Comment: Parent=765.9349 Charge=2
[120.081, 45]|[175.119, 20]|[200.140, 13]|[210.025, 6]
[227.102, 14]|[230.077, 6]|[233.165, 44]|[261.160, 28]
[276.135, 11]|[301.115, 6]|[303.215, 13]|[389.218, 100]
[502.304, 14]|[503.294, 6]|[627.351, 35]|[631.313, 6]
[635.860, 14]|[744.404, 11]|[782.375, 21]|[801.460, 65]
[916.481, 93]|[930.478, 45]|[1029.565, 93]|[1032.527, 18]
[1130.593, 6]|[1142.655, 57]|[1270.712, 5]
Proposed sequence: LFQLLDGQLAEKR (99%)
Mods: none; Elemental formula: C69H115N19O20; Monoisotopic mass: 1529.8566 Da; Precursor error: -0.9 ppm; Protein match: Tryptophan--tRNA ligase (trpS, Q88NA1); Protein's organism: Pseudomonas putida; Observed mass: 1529.855 Da
Assignments: {"120.081": "imm F", "175.119": "y1", "233.165": "a2", "261.160": "b2", "276.135": "int FQ", "301.115": "int DGQ", "303.215": "y2", "389.218": "b3", "502.304": "b4", "503.294": "y4", "627.351": "y11-NH3++", "635.860": "y11++", "801.460": "y7", "916.481": "y8", "1029.565": "y9", "1142.655": "y10", "1270.712": "y11"}

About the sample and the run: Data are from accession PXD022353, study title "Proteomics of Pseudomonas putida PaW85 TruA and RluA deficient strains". The biological source of the sample is Pseudomonas putida KT2440. The study asks how loss of the tRNA pseudouridine synthases TruA or RluA changes the proteome of Pseudomonas putida, in relation to an elevated mutation frequency. Wild-type, truA deletion and rluA deletion strains were grown in three independent cultures each to mid-log phase and compared by label-free whole-cell proteomics. Sample conditions: strain: PaW85 (KT2440 isogenic); material: whole cells; genotype: wild type; medium: M9 glucose + casamino acids; time: mid-log phase. The protease used was trypsin. Instrument of acquisition: LTQ Orbitrap XL.